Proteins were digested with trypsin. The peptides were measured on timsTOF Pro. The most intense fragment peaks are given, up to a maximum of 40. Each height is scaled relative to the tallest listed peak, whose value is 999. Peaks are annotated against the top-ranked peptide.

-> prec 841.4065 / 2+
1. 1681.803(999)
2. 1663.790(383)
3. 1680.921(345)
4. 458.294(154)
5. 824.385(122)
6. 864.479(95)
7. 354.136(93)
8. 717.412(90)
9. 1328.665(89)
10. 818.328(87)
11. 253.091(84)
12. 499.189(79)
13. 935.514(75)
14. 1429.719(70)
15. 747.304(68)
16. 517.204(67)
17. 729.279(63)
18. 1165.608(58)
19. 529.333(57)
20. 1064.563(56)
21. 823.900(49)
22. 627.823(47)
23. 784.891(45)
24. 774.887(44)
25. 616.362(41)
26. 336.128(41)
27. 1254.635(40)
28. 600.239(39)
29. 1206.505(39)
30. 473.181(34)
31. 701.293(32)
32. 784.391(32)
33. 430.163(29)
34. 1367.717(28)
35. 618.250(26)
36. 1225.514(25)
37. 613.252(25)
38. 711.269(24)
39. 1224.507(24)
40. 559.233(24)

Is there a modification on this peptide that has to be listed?
No, there is none to report.

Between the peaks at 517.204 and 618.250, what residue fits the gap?
The spacing of 101.046 matches threonine (T), whose residue mass is 101.048.

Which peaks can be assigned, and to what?
y4 at 458.294, y5 at 529.333, y6 at 616.362, y7 at 717.412, y8 at 864.479, y9 at 935.514, y10 at 1064.563, y11 at 1165.608, y12 at 1328.665, y13 at 1429.719, b2 at 253.091, b3 at 354.136, b4 at 517.204, b5 at 618.250, b6 at 747.304, b7 at 818.328, b11 at 1224.507, y14-H2O(2+) at 774.887, b3-H2O at 336.128, b4-H2O at 499.189, b5-H2O at 600.239, b6-H2O at 729.279, b11-H2O at 1206.505, prec at 1681.803, b11 13C at 1225.514

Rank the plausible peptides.
DHTYTEAFTSAPTIK [99%]